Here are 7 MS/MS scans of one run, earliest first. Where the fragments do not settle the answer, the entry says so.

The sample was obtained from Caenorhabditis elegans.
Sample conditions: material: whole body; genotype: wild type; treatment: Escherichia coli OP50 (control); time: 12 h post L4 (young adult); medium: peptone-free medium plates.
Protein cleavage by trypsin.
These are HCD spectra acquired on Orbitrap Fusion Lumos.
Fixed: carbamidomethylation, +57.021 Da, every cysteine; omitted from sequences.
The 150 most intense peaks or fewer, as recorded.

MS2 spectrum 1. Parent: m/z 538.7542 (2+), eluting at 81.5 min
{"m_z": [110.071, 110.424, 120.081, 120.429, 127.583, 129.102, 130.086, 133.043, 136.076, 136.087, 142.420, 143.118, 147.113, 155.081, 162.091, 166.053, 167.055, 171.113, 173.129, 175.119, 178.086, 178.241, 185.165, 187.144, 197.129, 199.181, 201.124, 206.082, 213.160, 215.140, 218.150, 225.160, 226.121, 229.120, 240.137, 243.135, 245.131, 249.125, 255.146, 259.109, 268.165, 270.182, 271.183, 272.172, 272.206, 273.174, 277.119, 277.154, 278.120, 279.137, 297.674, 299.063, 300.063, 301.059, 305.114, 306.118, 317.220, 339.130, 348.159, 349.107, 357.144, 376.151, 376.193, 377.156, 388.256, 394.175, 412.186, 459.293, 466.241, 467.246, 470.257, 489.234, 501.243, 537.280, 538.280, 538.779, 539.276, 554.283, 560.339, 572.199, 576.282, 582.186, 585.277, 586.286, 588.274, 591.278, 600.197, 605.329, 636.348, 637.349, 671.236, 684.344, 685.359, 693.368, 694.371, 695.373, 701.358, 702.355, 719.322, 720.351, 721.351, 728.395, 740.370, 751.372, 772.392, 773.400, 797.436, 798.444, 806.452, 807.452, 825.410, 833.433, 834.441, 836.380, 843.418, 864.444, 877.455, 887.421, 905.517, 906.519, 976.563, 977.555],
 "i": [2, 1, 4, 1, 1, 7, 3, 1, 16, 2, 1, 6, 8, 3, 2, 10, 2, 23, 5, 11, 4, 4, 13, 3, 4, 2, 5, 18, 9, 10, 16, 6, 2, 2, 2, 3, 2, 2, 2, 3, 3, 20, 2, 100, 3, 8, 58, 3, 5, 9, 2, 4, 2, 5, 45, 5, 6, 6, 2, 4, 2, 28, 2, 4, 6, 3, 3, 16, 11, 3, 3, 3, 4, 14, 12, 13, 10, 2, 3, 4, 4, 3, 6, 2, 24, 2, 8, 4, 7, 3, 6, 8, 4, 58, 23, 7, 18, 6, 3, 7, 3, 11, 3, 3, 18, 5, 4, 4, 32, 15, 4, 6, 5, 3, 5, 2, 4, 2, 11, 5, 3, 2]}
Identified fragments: 136.08 is Imm-Y; 175.12 is y1; 255.15 is y2-NH3; 272.17 is y2; 273.17 is y2 isotope; 277.12 is a2; 278.12 is a2 isotope; 305.11 is b2; 306.12 is b2 isotope; 348.16 is a3; 376.15 is b3; 377.16 is b3 isotope; 489.23 is b4; 501.24 is y5; 588.27 is y6; 701.36 is y7; 772.39 is y8; 773.40 is y8 isotope
Peptide call: [Delta:H(2)C(2)]-DYALSGGDPR (prob. 0.85)
Calculated monoisotopic mass: 1075.4934 Da
Order not shown by the fragments: D1-Y2, G6-D8

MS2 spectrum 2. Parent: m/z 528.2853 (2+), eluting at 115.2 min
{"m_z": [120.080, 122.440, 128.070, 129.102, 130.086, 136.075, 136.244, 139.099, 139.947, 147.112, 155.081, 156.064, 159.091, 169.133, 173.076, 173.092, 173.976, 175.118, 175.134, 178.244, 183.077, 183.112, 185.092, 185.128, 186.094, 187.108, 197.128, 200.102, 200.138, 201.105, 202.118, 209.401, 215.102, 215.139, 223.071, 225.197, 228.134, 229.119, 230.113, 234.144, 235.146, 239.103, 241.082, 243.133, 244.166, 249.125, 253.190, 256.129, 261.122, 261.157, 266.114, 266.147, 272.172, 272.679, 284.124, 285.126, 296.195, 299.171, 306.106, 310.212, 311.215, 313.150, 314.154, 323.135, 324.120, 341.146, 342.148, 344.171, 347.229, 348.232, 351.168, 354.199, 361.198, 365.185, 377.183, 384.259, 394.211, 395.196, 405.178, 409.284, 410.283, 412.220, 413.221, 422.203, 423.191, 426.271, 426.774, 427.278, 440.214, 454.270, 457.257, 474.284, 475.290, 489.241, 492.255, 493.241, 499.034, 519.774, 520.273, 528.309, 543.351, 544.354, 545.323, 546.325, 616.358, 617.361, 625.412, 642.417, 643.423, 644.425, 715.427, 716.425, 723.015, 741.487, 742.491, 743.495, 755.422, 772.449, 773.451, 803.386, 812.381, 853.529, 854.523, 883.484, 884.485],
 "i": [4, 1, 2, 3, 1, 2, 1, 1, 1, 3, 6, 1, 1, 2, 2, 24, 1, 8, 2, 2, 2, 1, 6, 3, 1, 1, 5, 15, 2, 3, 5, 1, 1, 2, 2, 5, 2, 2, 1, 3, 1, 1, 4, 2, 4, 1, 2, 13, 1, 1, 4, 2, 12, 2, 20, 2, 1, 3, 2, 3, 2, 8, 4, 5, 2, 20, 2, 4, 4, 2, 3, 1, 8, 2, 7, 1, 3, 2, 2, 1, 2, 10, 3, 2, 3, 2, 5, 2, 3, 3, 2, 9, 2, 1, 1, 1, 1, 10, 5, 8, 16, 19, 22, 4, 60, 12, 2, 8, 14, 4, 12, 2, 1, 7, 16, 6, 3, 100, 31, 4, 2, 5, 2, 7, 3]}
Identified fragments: 128.07 is a1; 156.06 is b1; 159.09 is Imm-W; 175.12 is y1; 185.13 is int. AL; 228.13 is int. GVA; 256.13 is a2; 266.11 is b2-H2O; 284.12 is b2; 285.13 is b2 isotope; 299.17 is int. GVAA; 313.15 is a3; 323.14 is b3-H2O; 324.12 is b3-NH3; 341.15 is b3; 342.15 is b3 isotope; 344.17 is y2-NH3; 361.20 is y2; 412.22 is a4; 413.22 is a4 isotope; 422.20 is b4-H2O; 423.19 is b4-NH3; 440.21 is b4; 457.26 is y3-NH3; 474.28 is y3; 475.29 is y3 isotope; 493.24 is b5-H2O; 519.77 is prec-NH3^2+; 520.27 is prec-NH3^2+ isotope; 545.32 is y4; 546.33 is y4 isotope; 616.36 is y5; 617.36 is y5 isotope; 715.43 is y6; 716.43 is y6 isotope; 755.42 is y7-NH3; 772.45 is y7; 773.45 is y7 isotope; 883.48 is y8-NH3; 884.49 is y8-NH3 isotope
Peptide call: [Delta:H(2)C(2)]-EQGVAALWR (prob. 0.85)
Calculated monoisotopic mass: 1054.5560 Da
Order not shown by the fragments: none

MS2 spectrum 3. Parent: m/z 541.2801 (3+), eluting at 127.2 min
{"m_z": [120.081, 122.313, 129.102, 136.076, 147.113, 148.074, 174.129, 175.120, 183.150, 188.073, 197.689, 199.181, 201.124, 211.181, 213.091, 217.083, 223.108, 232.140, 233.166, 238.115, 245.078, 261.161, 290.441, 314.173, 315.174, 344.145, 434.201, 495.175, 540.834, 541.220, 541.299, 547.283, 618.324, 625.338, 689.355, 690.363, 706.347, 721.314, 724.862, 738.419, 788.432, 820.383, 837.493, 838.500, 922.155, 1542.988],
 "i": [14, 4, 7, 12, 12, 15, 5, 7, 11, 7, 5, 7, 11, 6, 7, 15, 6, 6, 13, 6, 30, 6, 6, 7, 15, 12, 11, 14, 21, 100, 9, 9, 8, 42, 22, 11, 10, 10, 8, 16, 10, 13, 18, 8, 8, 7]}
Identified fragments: 136.08 is Imm-Y; 175.12 is y1; 201.12 is b2; 232.14 is y2; 434.20 is y4; 547.28 is y5; 618.32 is y6; 689.36 is y7; 690.36 is y7 isotope; 721.31 is b7; 788.43 is y8
Peptide call: LSAN[Deamidated]GNYLVAAISDGR (prob. 0.75); or LSANGN[Deamidated]YLVAAISDGR (prob. 0.15)

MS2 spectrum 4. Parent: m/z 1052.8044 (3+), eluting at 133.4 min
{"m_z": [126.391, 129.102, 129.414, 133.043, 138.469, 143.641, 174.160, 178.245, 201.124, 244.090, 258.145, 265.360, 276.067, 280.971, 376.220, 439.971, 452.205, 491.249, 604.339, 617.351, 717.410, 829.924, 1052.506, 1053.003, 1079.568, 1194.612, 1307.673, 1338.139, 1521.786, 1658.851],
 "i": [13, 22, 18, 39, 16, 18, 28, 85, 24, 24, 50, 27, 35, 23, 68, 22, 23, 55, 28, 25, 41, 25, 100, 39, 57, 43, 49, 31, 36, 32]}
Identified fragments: 129.10 is y1-H2O; 133.04 is Imm-C(cam); 201.12 is int. VT; 258.15 is b3; 276.07 is int. CD; 376.22 is y3; 491.25 is y4; 604.34 is y5; 717.41 is y6; 829.92 is y14^2+; 1079.57 is y9; 1194.61 is y10; 1307.67 is y11; 1521.79 is y13; 1658.85 is y14
Peptide call: SGICDENENM[Oxidation]VTMHDVLDAQYLLDTQK via the M+1 peak (prob. 0.65); or SGICDENENMVTM[Oxidation]HDVLDAQYLLDTQK via the M+1 peak (prob. 0.25)
These differ only in where the modification sits.

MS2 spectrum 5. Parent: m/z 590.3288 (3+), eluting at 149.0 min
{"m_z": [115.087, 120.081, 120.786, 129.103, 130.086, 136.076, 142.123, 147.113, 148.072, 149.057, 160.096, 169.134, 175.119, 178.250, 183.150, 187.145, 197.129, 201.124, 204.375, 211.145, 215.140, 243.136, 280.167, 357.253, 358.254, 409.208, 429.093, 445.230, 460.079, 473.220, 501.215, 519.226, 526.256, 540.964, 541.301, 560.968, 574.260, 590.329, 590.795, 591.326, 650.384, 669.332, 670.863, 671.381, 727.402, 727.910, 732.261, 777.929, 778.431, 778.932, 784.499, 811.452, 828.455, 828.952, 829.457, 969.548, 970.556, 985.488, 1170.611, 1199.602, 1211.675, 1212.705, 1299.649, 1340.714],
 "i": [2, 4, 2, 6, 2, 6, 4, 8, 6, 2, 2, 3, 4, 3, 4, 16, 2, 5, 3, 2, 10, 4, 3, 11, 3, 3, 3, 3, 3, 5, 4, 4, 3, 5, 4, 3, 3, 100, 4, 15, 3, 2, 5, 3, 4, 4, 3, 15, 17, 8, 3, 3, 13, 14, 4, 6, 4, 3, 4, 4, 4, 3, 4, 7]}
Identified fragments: 129.10 is y1-H2O; 130.09 is y1-NH3; 136.08 is Imm-Y; 147.11 is y1; 183.15 is int. LP-CO; 187.15 is a2; 197.13 is b2-H2O; 201.12 is int. SL; 211.15 is int. LP; 215.14 is b2; 243.14 is int. LE; 357.25 is y3; 358.25 is y3 isotope; 445.23 is int. TTLE; 590.33 is prec^3+; 670.86 is y11^2+; 727.40 is y12^2+; 727.91 is y12^2+ isotope; 777.93 is y13^2+; 778.43 is y13^2+ isotope; 778.93 is y13^2+ 2nd isotope; 784.50 is y7; 828.46 is y14^2+; 828.95 is y14^2+ isotope; 829.46 is y14^2+ 2nd isotope; 985.49 is b8; 1211.68 is y10; 1299.65 is b11; 1340.71 is y11
Peptide call: ITTLEEIYLNSLPIK + a sodium ion in place of a proton (+21.982 Da) (site open) (prob. 0.90)

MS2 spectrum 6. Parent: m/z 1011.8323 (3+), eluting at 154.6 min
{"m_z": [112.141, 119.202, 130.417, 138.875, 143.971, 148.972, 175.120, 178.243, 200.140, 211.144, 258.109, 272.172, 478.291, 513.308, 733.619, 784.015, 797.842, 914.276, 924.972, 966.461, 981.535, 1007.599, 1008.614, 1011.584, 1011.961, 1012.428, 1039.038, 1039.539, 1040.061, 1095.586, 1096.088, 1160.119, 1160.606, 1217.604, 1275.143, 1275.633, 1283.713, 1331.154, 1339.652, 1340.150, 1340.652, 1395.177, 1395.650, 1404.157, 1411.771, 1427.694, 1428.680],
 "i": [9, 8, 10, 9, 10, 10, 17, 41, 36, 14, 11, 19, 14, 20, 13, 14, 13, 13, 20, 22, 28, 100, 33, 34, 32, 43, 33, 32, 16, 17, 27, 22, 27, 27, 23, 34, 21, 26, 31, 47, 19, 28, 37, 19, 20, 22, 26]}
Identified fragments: none
Peptide call: unknown

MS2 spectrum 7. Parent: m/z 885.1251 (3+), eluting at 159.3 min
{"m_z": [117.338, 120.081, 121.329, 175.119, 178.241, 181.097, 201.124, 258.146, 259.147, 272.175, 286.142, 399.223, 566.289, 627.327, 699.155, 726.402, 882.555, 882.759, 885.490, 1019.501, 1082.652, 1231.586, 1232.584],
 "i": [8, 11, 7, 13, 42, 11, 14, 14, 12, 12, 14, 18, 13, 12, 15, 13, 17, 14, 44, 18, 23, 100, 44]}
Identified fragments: 175.12 is y1; 258.15 is a3; 286.14 is b3; 399.22 is b4; 627.33 is b6; 726.40 is b7; 1019.50 is y9; 1231.59 is y11; 1232.58 is y11 isotope
Peptide call: N[Deamidated]GIIVEVSPNITALPDTEVIDATDR (prob. 0.85)
Calculated monoisotopic mass: 2652.3494 Da
Order not shown by the fragments: N1-I3, V5-E6, S8-L14, P15-D16, T17-D24